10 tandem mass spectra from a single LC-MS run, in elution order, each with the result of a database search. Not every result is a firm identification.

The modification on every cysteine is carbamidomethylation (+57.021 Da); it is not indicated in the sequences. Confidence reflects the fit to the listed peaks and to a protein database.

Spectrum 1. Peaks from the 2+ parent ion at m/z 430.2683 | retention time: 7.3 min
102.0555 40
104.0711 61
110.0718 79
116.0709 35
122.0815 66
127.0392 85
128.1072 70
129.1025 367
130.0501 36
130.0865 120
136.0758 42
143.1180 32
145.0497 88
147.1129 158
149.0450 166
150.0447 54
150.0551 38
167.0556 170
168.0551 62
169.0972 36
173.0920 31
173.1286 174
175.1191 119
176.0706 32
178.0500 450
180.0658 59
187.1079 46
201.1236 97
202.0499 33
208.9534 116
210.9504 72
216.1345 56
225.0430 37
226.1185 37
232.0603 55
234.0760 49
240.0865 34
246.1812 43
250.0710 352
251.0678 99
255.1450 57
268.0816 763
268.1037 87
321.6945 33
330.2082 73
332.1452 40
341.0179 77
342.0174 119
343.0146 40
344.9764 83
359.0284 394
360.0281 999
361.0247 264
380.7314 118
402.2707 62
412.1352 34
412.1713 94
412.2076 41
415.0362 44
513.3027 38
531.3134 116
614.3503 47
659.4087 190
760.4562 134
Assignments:
y(1) +K	147.1129
y(2) +V	246.1812
y(4) +GV	402.2707
y(5) +E	531.3134
y(6) +K	659.4087
y(6)^2	330.2082
y(7) +T	760.4562
y(7)^2	380.7314
b(2) +VT	201.1236
b(6)	614.3503
y(1)-H2O	129.1025
y(1)-NH3	130.0865
y(5)-H2O	513.3027
y(6)-NH3^2	321.6945
a(2)	173.1286
imm E	102.0555
Sequence: VTKEGVVK [95%]

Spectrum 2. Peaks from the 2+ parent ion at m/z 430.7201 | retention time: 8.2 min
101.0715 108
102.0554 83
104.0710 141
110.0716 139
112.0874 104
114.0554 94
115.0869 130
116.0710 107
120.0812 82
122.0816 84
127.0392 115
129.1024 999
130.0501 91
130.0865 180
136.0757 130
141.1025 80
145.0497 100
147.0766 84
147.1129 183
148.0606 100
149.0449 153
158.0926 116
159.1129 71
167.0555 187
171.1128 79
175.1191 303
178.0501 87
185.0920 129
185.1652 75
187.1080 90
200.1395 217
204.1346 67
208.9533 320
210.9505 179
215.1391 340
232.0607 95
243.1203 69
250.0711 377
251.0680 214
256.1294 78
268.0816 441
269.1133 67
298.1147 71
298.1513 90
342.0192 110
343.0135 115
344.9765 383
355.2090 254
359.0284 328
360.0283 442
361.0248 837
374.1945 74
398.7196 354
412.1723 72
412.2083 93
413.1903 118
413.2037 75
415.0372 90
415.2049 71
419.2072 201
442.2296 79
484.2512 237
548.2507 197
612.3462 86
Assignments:
y(1) +R	175.1191
y(3) +PM[Oxidation]	419.2072
y(4) +E	548.2507
y(6)^2 +AK	374.1945
b(1) +[Acetyl]-A	114.0554
b(2) +A	185.0920
b(4) +KE	442.2296
y(1)-NH3	158.0926
y(3)-CH4SO	355.2090
y(4)-CH4SO	484.2512
y(5)-CH4SO	612.3462
precursor-CH4SO^2	398.7196
imm E	102.0554
imm R-NH3	112.0874
Sequence: [Acetyl]-AAKEPM[Oxidation]R [55%]

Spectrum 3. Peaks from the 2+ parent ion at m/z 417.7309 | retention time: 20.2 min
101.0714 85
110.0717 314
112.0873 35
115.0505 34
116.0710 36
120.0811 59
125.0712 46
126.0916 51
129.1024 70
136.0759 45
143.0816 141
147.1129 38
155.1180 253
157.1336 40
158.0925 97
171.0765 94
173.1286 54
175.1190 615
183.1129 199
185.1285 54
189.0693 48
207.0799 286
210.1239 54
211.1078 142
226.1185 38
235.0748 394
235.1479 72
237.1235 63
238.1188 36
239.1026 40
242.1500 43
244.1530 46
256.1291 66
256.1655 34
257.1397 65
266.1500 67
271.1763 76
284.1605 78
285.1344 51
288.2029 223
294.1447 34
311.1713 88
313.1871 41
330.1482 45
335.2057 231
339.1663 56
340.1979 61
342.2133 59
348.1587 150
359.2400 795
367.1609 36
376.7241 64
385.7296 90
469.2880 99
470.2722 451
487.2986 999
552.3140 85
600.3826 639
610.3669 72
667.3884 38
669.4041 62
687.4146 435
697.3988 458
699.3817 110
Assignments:
y(1) +R	175.1190
y(2) +L	288.2029
y(3) +A	359.2400
y(4) +Q	487.2986
y(4)^2	244.1530
y(5) +L	600.3826
y(6) +S	687.4146
b(2) +M[Oxidation]S	235.0748
b(3) +L	348.1587
y(1)-NH3	158.0925
y(2)-NH3	271.1763
y(3)-NH3	342.2133
y(4)-H2O	469.2880
y(4)-NH3	470.2722
y(6)-H2O	669.4041
y(6)-H2O^2	335.2057
b(2)-CH4SO	171.0765
b(3)-CH4SO	284.1605
b(3)-H2O	330.1482
a(2)	207.0799
precursor-CH4SO^2	385.7296
int AL-CO	157.1336
int AL	185.1285
int LQ	242.1500
int LQA	313.1871
imm Q	101.0714
imm R-NH3	112.0873
Sequence: M[Oxidation]SLQALR [98%]

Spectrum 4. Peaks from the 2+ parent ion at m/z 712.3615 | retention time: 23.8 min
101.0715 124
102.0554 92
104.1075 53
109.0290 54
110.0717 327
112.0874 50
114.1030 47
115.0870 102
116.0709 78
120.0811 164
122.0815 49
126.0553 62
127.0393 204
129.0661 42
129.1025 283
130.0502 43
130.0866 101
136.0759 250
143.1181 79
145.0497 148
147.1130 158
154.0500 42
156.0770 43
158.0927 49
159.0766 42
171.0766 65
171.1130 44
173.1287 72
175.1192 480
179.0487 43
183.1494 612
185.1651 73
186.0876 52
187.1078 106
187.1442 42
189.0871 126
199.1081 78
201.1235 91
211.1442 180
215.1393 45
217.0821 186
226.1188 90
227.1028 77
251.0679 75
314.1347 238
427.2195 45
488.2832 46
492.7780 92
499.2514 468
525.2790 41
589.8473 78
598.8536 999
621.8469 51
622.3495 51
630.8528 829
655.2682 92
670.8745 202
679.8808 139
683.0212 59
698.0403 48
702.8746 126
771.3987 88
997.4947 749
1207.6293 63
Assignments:
y(1) +K	147.1130
y(7)	771.3987
y(9) +PE	997.4947
y(9)^2	499.2514
y(11) +PI	1207.6293
b(2) +SE	217.0821
b(3) +P	314.1347
b(4) +I	427.2195
y(1)-H2O	129.1025
y(1)-NH3	130.0866
a(2)	189.0871
int PEANNE	655.2682
imm E	102.0554
Sequence: SEPIPEANNEPVK [70%]

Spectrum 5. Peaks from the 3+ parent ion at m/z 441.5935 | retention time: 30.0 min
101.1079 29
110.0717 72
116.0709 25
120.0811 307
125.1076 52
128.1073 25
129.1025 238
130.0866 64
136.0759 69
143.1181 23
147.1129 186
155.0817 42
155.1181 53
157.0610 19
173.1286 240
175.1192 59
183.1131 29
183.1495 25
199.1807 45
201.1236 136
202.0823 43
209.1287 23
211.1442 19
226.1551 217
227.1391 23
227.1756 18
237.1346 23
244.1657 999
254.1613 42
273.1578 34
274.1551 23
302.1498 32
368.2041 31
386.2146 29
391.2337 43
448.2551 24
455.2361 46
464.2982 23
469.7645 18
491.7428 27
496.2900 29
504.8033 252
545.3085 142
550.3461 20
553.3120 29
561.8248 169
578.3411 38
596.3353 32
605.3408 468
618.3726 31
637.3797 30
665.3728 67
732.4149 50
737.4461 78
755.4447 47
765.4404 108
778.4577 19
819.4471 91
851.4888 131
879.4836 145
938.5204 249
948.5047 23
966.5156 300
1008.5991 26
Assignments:
y(1) +R	175.1192
y(7)	755.4447
y(10)^2 +PNR	561.8248
y(11)^2 +I	618.3726
b(2) +SI	201.1236
b(8)	851.4888
b(9) +S	938.5204
b(9)^2	469.7645
y(7)-H2O	737.4461
y(10)-NH3^2	553.3120
b(2)-H2O	183.1131
a(2)	173.1286
Sequence: SIPNRSVPSPIR [40%]

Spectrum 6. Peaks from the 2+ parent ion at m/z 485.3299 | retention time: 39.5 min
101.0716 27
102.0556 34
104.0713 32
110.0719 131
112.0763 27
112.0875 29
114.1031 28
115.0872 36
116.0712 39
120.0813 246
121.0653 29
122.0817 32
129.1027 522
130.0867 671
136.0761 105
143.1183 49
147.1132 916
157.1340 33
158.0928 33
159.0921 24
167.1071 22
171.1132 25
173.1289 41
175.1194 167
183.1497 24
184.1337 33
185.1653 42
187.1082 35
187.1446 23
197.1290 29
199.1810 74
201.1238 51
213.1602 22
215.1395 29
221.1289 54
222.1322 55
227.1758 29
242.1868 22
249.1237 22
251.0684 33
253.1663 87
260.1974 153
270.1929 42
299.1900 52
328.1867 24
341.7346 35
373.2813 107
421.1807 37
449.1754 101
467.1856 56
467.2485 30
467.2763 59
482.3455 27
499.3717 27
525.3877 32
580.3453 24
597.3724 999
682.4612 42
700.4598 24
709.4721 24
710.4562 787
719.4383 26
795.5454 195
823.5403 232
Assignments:
y(1) +K	147.1132
y(2) +I	260.1974
y(3) +L	373.2813
y(6) +LVD	700.4598
b(2) +IR	270.1929
b(4) +LV	482.3455
b(5) +D	597.3724
b(5)^2	299.1900
b(6) +L	710.4562
b(7) +I	823.5403
y(1)-H2O	129.1027
y(1)-NH3	130.0867
y(2)-H2O	242.1868
b(2)-NH3	253.1663
b(5)-NH3	580.3453
a(6)	682.4612
a(7)	795.5454
int LV-CO	185.1653
int LI-CO	199.1810
int LV	213.1602
int LI	227.1758
int LVD	328.1867
imm R-NH3	112.0875
Sequence: IRLVDLIK [65%]

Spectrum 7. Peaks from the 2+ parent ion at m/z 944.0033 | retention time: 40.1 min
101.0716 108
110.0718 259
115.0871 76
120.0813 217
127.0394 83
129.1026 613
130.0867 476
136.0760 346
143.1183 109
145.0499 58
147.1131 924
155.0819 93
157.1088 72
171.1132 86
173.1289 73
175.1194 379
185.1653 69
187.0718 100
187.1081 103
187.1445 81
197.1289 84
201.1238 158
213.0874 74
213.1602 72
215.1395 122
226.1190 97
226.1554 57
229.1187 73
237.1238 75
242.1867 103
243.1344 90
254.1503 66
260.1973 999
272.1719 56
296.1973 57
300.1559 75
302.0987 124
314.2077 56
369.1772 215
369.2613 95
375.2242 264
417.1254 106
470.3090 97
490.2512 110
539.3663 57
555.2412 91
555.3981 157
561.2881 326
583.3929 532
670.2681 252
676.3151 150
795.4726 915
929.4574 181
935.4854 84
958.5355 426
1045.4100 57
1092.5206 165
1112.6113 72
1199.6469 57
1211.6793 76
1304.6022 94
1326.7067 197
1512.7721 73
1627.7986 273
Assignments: -
Sequence: no reliable match

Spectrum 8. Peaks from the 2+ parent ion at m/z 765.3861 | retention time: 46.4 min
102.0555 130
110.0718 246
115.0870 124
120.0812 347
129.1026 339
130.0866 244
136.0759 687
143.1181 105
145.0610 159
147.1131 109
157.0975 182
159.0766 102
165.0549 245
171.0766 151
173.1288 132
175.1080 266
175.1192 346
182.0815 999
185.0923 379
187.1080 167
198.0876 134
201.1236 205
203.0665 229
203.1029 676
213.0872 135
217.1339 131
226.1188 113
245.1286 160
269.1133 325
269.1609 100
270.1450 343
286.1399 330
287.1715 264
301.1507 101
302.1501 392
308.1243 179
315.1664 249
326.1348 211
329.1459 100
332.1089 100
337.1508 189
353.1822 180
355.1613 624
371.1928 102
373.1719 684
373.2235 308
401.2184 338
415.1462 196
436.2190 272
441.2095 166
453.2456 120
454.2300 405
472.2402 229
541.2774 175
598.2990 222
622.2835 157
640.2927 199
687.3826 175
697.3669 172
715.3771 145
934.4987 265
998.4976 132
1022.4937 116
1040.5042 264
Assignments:
y(1) +Y	182.0815
y(2) +S	269.1133
y(3) +G	326.1348
y(7)	640.2927
y(11)	1040.5042
b(2) +TT	203.1029
y(3)-H2O	308.1243
y(7)-H2O	622.2835
y(11)-H2O	1022.4937
b(2)-H2O	185.0923
b(3)-H2O	286.1399
b(4)-H2O	373.1719
b(5)-H2O	472.2402
a(2)	175.1080
int GVGS	301.1507
int PFG	302.1501
int GVGT	315.1664
int VPFG	401.2184
imm F	120.0812
imm Y	136.0759
Sequence: TTTSVPFGVGTGVGSY [90%]

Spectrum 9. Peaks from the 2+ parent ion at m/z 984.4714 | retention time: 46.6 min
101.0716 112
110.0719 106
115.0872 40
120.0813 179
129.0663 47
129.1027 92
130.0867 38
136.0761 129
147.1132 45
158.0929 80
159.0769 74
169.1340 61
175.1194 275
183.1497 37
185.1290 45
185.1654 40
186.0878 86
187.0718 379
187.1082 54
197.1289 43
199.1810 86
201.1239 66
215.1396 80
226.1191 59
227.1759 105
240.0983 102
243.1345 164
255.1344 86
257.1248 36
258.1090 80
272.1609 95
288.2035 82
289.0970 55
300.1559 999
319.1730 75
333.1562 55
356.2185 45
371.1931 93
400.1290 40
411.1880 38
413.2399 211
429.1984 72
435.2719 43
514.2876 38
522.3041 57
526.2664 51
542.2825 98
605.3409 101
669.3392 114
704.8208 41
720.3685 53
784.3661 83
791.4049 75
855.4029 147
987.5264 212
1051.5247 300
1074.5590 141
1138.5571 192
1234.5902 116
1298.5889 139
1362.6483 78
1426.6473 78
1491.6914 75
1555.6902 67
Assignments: -
Sequence: unknown

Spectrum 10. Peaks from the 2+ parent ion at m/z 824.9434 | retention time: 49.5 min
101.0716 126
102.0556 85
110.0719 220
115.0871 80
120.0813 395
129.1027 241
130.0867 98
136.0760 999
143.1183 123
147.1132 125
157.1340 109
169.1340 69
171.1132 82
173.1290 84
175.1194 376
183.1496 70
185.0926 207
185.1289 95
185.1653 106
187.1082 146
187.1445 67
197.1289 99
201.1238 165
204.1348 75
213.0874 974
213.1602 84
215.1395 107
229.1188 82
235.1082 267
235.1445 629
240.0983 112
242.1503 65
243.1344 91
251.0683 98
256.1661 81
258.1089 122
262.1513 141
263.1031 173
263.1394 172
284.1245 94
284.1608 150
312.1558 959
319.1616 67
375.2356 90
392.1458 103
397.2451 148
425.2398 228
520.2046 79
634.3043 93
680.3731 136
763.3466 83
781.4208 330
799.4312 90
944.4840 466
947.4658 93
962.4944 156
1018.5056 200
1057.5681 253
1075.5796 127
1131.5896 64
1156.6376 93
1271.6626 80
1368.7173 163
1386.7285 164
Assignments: -
Sequence: none found

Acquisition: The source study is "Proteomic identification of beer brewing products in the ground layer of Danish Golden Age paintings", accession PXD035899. Sample conditions: material: painting ground layer (canvas). The protease used was trypsin. Instrument: Q Exactive HF, HCD.